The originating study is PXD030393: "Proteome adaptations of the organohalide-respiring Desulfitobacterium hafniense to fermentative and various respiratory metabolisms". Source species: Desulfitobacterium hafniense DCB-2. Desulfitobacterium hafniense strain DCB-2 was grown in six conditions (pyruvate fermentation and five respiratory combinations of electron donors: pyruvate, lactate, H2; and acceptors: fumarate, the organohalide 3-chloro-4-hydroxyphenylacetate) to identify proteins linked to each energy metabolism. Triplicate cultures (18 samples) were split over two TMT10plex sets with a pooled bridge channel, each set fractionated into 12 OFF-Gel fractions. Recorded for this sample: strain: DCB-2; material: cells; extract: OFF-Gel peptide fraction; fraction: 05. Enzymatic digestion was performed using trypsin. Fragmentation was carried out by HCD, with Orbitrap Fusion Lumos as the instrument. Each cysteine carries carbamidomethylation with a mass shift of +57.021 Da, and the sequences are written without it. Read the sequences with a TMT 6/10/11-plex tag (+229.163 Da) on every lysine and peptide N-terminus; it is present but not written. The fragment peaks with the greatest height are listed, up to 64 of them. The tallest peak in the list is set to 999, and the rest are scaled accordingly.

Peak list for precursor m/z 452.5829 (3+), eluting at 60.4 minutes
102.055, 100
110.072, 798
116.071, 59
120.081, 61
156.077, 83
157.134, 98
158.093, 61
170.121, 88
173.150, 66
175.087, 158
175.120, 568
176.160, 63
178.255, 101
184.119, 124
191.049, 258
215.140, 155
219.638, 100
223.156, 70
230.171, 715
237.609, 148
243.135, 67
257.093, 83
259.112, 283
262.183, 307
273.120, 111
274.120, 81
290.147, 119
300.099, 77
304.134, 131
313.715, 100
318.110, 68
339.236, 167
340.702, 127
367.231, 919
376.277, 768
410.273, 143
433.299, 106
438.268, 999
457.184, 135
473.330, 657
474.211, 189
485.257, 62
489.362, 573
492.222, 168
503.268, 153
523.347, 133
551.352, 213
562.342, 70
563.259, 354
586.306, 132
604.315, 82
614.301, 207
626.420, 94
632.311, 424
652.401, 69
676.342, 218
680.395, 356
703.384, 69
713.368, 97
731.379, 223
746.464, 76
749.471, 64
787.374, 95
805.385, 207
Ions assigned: 175.12 [y1] | 290.15 [y2] | 492.22 [y3] | 563.26 [y4] | 676.34 [y5] | 805.39 [y6] | 367.23 [b1] | 184.12 [b1++] | 438.27 [b2] | 219.64 [b2++] | 551.35 [b3] | 680.40 [b4] | 340.70 [b4++] | 158.09 [y1-NH3] | 273.12 [y2-NH3] | 474.21 [y3-H2O] | 237.61 [y3-H2O++] | 787.37 [y6-H2O] | 339.24 [a1] | 410.27 [a2] | 652.40 [a4] | 215.14 [int. IE-CO] | 243.14 [int. IE] | 274.12 [int. AW[+15.9949]] | 318.11 [int. W[+15.9949]D] | 102.06 [Imm-E] | 110.07 [Imm-H] | 230.17 [tag ion]
Ranked matches:
1. HAIELAW[+15.9949]DR - 90%
Elemental formula: C58[13C]4H95N16[15N]O17
Calculated mass: 1354.7196 Da
Mass error: +5.3 ppm
Backbone bonds with an ion: 8 of 8
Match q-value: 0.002
Protein's organism: Desulfitobacterium hafniense
Neutral mass: 1354.727 Da
Order taken from the database: none